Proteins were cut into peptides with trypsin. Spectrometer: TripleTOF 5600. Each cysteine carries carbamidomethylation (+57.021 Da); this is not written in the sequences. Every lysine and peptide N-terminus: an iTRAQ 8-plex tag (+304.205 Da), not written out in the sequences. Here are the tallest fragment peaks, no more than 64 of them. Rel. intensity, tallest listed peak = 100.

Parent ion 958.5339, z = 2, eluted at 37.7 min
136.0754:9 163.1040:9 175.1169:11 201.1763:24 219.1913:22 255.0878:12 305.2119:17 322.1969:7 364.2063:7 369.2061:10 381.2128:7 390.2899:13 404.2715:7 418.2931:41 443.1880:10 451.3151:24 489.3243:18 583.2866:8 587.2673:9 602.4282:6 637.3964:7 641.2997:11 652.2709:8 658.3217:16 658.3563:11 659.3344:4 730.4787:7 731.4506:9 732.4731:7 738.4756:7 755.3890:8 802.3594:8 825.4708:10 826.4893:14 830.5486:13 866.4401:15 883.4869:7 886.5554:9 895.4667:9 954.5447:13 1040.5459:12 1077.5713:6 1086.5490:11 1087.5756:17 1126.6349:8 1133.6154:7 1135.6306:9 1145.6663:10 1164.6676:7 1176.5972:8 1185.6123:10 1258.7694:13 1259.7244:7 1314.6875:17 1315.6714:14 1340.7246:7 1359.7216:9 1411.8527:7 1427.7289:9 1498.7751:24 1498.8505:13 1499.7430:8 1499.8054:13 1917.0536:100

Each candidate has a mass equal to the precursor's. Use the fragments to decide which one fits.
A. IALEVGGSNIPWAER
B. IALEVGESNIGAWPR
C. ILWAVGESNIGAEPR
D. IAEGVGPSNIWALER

(A)
The matched b and y ions number 11 for A, 9 for B, 3 for C and 6 for D.

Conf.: 0.99
Annotation:
y1+	175.1169
intact tag	305.2119
b1+	418.2931
b2+	489.3243
b3+	602.4282
y5-NH3+	641.2997
y5+	658.3217
b4+	731.4506
y10+	1086.5490
b9+	1145.6663
y11+	1185.6123
y13+	1427.7289
y14+	1498.7751